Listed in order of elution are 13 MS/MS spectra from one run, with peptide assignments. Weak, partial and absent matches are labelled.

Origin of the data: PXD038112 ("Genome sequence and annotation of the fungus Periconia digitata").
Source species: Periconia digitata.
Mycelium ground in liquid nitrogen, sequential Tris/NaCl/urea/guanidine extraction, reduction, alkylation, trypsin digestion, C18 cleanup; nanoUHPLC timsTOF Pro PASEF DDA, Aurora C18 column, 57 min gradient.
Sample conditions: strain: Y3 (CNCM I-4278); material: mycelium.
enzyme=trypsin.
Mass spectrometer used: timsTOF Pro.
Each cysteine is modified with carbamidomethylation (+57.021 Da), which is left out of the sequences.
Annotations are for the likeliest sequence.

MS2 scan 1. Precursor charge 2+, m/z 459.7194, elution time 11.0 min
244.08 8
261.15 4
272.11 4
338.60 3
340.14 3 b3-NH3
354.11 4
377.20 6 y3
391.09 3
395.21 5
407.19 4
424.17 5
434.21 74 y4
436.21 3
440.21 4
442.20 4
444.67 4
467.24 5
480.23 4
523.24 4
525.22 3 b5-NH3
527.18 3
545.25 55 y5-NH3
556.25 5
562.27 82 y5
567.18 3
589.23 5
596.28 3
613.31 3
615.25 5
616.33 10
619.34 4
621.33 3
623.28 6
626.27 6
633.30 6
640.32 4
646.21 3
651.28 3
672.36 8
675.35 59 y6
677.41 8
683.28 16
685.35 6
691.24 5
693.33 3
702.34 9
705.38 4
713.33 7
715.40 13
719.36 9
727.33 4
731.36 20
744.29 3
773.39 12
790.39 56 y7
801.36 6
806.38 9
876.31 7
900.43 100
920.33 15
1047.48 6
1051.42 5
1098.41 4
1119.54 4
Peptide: QDLQGAMR [0.99]

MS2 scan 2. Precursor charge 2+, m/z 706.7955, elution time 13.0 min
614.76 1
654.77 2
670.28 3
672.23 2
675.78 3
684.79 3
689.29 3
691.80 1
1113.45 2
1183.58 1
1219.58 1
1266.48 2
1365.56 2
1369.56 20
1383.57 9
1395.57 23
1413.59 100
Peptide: no peptide assigned

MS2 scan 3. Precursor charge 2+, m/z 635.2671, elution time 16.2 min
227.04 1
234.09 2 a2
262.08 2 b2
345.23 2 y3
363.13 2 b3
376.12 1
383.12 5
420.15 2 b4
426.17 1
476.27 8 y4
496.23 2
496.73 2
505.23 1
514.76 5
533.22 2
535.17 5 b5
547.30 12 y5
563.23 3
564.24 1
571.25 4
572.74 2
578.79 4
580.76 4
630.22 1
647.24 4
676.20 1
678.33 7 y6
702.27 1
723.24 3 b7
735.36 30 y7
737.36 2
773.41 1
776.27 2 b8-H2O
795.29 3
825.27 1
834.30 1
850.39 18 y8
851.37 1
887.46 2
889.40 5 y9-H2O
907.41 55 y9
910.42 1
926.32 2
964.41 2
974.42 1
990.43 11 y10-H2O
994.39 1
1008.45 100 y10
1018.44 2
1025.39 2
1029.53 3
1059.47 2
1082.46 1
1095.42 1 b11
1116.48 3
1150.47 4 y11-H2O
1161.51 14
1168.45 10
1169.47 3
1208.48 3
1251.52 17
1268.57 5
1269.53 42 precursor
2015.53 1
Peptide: TCTGDGMAMVAR [0.99]

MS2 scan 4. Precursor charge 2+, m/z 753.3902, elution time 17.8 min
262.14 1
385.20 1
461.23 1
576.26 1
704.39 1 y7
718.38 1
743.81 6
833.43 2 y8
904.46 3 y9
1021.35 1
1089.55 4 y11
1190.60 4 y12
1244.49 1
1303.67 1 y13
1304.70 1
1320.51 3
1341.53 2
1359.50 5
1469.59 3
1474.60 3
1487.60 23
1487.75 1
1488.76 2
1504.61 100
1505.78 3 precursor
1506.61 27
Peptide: TTITGQAESVAQTAK [0.90]

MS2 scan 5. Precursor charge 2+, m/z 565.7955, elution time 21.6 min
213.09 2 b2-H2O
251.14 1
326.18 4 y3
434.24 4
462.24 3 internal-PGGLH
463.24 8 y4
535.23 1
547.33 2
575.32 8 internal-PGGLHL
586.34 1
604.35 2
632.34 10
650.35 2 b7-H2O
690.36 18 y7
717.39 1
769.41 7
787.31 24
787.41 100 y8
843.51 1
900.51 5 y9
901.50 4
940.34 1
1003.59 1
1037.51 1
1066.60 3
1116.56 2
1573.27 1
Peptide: ETIPGGLHLGH [0.99]

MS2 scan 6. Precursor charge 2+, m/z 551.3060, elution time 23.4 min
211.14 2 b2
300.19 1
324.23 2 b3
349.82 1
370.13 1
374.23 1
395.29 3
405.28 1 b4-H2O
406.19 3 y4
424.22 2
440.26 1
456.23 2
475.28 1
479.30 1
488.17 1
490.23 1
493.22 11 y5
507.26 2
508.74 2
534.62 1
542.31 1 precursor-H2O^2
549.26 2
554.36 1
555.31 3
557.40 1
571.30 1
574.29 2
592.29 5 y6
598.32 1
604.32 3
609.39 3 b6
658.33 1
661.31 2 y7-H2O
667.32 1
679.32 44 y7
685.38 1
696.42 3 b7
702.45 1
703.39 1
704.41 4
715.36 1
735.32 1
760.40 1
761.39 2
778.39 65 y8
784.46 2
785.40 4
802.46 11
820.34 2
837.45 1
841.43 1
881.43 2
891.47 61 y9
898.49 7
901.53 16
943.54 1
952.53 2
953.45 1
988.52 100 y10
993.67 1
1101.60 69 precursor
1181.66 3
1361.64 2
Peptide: IPLVSVSSDGK [0.99]

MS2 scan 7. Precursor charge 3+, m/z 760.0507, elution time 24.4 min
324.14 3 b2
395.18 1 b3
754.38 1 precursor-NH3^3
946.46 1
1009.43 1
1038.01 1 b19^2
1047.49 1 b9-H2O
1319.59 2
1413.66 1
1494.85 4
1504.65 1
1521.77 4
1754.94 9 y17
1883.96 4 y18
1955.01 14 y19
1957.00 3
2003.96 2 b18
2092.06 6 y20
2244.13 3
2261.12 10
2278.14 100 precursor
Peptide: WHAEPYPAISPTRPELSAAGK [0.90]

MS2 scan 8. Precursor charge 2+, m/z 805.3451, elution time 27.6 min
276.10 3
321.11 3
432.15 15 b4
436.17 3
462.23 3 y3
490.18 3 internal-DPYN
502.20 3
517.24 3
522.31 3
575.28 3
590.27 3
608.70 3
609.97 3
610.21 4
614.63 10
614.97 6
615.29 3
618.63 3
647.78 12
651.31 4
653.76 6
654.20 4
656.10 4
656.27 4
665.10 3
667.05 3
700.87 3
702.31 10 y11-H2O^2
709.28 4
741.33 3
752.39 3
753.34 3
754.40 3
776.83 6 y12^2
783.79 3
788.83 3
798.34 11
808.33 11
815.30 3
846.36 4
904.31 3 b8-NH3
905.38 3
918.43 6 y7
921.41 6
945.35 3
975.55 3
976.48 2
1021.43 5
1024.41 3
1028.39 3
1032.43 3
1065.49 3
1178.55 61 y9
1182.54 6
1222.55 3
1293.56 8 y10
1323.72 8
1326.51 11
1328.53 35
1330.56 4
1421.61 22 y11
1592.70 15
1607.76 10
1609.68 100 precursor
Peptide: GMQDPYNDVQEWK [0.99]

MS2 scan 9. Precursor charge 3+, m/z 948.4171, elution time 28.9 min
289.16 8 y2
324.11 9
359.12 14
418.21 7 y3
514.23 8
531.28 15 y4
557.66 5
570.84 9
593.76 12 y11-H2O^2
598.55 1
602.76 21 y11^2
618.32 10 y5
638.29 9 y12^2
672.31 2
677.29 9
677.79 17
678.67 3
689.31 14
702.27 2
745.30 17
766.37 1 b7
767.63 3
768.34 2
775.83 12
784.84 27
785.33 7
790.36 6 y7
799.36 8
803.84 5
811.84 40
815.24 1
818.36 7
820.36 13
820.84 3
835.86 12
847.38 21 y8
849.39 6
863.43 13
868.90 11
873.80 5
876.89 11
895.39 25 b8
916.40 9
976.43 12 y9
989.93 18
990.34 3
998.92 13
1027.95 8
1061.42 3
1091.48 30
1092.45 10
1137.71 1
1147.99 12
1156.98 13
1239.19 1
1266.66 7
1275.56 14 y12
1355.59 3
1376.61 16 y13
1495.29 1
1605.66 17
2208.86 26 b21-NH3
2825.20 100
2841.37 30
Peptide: PVDPEDLEDQNTNTAIDEGGDSIENR [0.90]

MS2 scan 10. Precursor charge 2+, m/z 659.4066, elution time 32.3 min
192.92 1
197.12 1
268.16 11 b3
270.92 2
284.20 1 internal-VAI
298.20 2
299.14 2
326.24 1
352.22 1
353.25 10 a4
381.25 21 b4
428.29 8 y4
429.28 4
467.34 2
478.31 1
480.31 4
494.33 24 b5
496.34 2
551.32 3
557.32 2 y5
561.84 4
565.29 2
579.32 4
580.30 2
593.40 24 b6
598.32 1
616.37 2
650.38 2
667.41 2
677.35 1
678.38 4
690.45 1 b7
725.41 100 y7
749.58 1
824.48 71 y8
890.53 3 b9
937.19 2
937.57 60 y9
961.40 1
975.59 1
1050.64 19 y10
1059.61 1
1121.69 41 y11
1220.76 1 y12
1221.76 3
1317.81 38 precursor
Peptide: PVAIIVPAEPALK [0.99]

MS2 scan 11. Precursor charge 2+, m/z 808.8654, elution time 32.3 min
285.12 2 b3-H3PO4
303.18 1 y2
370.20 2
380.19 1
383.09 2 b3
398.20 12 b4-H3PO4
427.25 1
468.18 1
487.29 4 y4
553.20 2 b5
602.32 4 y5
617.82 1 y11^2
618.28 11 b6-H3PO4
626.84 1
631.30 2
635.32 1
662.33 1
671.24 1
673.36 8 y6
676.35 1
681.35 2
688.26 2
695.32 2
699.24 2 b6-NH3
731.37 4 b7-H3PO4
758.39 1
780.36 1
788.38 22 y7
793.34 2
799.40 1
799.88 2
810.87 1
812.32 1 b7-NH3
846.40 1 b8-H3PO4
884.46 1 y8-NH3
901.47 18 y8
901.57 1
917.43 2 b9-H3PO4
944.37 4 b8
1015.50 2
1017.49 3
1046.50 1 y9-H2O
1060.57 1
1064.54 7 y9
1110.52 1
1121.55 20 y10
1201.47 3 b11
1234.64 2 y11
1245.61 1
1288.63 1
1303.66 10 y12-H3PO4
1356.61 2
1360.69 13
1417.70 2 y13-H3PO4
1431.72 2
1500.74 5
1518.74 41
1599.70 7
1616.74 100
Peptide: TNS(+79.97)IGYLDADALQR [0.80]; else T(+79.97)NSIGYLDADALQR [0.20]
The site of the modification is ambiguous.

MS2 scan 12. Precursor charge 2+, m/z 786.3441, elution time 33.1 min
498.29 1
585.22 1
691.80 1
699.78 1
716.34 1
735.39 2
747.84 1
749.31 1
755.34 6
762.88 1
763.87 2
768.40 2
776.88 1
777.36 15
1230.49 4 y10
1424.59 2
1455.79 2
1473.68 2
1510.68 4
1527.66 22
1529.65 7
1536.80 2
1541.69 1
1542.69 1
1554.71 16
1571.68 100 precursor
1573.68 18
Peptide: LLDWGVTSEEELK, carrying an iron(III) ion in place of three protons (+52.911 Da) at an undetermined site [0.40]

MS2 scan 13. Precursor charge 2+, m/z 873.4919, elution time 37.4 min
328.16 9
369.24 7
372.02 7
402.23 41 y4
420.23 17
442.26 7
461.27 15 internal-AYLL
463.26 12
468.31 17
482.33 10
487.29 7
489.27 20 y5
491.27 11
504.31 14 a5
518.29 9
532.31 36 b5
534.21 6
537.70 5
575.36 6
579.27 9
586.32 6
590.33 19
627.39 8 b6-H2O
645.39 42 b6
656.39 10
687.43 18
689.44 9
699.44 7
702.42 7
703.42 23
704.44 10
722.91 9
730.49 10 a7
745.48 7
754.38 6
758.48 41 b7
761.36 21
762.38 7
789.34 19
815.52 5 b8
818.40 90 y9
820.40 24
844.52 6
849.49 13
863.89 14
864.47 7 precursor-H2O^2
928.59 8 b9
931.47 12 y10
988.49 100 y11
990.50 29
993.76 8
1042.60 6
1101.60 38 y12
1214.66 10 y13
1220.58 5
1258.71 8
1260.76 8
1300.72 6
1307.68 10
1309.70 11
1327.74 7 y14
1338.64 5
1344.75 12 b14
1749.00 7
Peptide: LAAYLLLGLGGNTSPSAK [0.90]